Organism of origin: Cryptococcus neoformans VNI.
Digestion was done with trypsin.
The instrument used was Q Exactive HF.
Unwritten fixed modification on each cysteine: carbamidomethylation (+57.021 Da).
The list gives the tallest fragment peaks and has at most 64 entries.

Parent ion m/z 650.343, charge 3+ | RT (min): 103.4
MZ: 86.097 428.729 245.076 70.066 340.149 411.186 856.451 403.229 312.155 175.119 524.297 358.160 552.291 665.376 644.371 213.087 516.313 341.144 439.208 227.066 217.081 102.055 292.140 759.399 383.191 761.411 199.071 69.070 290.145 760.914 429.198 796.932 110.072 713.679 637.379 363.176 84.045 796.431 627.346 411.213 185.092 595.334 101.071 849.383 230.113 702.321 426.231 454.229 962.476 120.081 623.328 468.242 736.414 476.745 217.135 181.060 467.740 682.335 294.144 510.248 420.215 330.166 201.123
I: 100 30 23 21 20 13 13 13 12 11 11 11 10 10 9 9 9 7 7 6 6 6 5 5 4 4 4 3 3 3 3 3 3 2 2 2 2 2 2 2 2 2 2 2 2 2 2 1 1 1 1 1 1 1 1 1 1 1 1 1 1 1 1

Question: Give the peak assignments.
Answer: 70.07 imm. P | 84.05 imm. E-H2O | 86.10 imm. L/I | 101.07 imm. Q | 102.06 a1 | 110.07 imm. H | 120.08 imm. F | 175.12 y1 | 185.09 int. PD-CO | 213.09 int. PD | 217.08 a2 | 227.07 b2-H2O | 245.08 b2 | 290.15 y2 | 292.14 int. PGH | 330.17 a3 | 340.15 b3-H2O | 341.14 int. PDQ | 358.16 b3 | 363.18 int. APGH | 403.23 y3 | 411.19 b4-H2O | 420.22 y7-NH3++ | 428.73 y7++ | 429.20 b4 | 439.21 int. PGHF | 454.23 int. IPDQ | 516.31 y4 | 552.29 int. PGHFI | 627.35 y5-NH3 | 644.37 y5 | 665.38 int. PGHFII | 682.34 int. PDQIID | 702.32 b7-H2O | 759.40 y6 | 760.91 y13++ | 761.41 y13++ isotope | 796.43 y14++ | 796.93 y14++ isotope | 849.38 b8-H2O | 856.45 y7 | 962.48 b9-H2O

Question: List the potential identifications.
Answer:
- EDIAPGHFIIPDQIIDR: 0.99